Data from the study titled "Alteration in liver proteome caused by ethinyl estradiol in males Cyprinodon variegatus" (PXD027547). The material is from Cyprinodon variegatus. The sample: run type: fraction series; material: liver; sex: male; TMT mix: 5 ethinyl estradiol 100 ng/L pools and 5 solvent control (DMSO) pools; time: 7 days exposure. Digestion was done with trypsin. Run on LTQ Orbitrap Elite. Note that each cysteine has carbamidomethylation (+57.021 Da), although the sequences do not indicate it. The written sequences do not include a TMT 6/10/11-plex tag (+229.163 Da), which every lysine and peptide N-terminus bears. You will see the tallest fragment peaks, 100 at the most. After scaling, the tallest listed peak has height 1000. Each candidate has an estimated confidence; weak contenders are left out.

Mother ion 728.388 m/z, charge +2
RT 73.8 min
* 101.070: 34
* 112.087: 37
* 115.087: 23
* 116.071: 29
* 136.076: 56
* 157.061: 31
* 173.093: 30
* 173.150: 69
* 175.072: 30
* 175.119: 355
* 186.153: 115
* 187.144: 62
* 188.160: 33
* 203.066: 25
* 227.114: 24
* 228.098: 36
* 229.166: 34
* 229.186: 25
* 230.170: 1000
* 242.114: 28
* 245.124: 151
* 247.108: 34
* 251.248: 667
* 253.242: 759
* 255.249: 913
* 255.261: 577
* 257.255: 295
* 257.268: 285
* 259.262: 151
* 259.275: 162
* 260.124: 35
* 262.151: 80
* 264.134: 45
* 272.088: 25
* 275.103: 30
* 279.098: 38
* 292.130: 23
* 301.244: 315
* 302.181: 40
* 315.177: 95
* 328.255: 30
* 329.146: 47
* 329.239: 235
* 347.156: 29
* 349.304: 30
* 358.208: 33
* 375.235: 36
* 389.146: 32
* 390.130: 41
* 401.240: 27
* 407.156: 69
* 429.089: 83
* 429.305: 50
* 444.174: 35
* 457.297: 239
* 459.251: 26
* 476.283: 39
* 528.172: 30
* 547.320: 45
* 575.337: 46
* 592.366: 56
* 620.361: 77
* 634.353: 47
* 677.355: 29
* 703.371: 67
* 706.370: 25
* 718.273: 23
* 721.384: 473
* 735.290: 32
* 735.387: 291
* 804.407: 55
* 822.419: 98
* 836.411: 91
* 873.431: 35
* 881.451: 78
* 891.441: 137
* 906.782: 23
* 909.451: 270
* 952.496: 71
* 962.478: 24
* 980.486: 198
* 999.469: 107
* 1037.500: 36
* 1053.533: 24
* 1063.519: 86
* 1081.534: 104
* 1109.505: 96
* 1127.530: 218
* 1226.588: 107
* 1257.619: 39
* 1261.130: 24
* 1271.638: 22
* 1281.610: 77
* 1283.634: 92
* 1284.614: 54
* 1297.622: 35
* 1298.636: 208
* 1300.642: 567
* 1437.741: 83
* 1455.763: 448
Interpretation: VQYDSSATISR, 99%
Formula: C59[13C]4H103N16[15N]O22 | Calculated monoisotopic mass: 1454.7568 Da | Intensity explained: 47% | Bond coverage: 10 of 10 | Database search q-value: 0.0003 | Protein's organism: Cyprinodon variegatus | Measured neutral mass: 1454.761 Da | Order not shown by the fragments: none
Labelled peaks:
101.070,imm. Q
112.087,imm. R-NH3
136.076,imm. Y
175.119,y1
230.170,tag ion
242.114,int SAT-H2O
245.124,y2-NH3
260.124,int SAT
262.151,y2
301.244,a1
329.239,b1
347.156,int SSAT
358.208,y3-NH3
375.235,y3
407.156,int QYD
429.305,a2
457.297,b2
459.251,y4-NH3
476.283,y4
547.320,y5
592.366,a3
620.361,b3
634.353,y6
703.371,y7-H2O
721.384,y7
735.387,b4
804.407,b5-H2O
822.419,b5
836.411,y8
881.451,a6
891.441,b6-H2O
909.451,b6
952.496,a7
962.478,b7-H2O
980.486,b7
999.469,y9
1063.519,b8-H2O
1081.534,b8
1127.530,y10
1455.763,prec